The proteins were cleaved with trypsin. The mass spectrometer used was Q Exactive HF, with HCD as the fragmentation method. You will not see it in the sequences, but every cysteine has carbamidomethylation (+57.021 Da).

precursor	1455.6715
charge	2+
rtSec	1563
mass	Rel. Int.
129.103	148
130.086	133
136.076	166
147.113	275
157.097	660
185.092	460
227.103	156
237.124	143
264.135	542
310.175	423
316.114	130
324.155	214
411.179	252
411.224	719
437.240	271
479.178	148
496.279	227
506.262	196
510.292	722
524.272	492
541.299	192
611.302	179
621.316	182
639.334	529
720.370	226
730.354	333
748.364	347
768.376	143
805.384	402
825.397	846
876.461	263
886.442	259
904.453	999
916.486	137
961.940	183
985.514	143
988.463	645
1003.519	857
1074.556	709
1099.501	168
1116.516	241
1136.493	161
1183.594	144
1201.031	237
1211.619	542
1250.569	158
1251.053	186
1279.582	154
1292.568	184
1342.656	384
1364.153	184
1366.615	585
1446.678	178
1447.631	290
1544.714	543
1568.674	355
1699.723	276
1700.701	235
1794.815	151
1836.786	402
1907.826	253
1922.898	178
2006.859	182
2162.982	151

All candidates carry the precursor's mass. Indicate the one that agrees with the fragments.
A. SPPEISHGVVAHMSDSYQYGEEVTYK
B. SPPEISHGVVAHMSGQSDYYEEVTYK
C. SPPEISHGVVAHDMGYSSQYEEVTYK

Candidate A, SPPEISHGVVAHMSDSYQYGEEVTYK.

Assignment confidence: very strong, 99%
Assigned peaks: 129.103 = y1-H2O | 130.086 = y1-NH3 | 136.076 = Y immonium | 147.113 = y1 | 157.097 = a2 | 185.092 = b2 | 227.103 = int PE | 264.135 = b3-H2O | 310.175 = y2 | 316.114 = int GEE | 324.155 = int PPE | 411.224 = y3 | 437.240 = int PPEI | 479.178 = int YGEE | 496.279 = a5 | 506.262 = b5-H2O | 510.292 = y4 | 524.272 = b5 | 611.302 = b6 | 621.316 = y5-H2O | 639.334 = y5 | 720.370 = a7 | 730.354 = b7-H2O | 748.364 = b7 | 768.376 = y6 | 805.384 = b8 | 825.397 = y7 | 876.461 = a9 | 886.442 = b9-H2O | 904.453 = b9 | 961.940 = b18++ | 985.514 = b10-H2O | 988.463 = y8 | 1003.519 = b10 | 1074.556 = b11 | 1099.501 = y9-NH3 | 1116.516 = y9 | 1136.493 = b21++ | 1201.031 = b22++ | 1211.619 = b12 | 1250.569 = b23++ | 1279.582 = y10 | 1292.568 = b24-NH3++ | 1342.656 = b13 | 1366.615 = y11 | 1446.678 = prec-H2O++ | 1544.714 = b15 | 1568.674 = y13 | 1699.723 = y14 | 1794.815 = b17 | 1836.786 = y15 | 1907.826 = y16 | 2006.859 = y17 | 2162.982 = y19